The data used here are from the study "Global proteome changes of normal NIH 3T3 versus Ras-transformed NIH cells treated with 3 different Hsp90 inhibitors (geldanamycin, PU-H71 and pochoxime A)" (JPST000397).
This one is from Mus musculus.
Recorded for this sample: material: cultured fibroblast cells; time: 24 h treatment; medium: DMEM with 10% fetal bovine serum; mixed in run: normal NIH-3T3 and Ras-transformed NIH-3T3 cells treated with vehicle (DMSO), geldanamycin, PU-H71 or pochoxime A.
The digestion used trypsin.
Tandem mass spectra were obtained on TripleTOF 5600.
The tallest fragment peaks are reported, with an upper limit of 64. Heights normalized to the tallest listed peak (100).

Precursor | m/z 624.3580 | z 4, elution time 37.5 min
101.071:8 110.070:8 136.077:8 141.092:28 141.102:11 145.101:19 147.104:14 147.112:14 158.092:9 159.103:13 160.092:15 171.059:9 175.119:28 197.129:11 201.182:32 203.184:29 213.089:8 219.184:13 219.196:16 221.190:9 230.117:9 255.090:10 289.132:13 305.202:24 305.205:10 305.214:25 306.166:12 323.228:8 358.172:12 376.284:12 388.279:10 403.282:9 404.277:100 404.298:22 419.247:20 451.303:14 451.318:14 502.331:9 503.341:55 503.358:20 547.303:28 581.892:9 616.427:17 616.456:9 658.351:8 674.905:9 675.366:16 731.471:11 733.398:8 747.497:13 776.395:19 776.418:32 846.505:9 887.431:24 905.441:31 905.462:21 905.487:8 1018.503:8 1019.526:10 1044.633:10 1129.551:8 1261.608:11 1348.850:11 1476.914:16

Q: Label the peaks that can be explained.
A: b1 at 404.277, b2 at 503.341, y6 at 776.418, y7 at 905.441, y1 at 175.119, y4 at 547.303, cleaved tag at 305.214, y7-H2O at 887.431, y3 at 419.247, b3 at 616.427, b8 at 1476.914, y5 at 675.366, y2-NH3 at 289.132, a1 at 376.284, internal TQQ at 358.172, b7 at 1348.850, y10 at 1261.608, internal LNK[+304.2054]A at 731.471, b5²⁺ at 581.892, y1-NH3 at 158.092, y9-NH3 at 1129.551, imm Q at 101.071

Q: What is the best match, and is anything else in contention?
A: [+304.2054]-VVLNK[+304.2054]ADQIETQQLMR
Estimated confidence: secure, 99%
Alternative assignments: none found

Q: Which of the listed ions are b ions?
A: b1, b2, b3, b5, b7 and b8.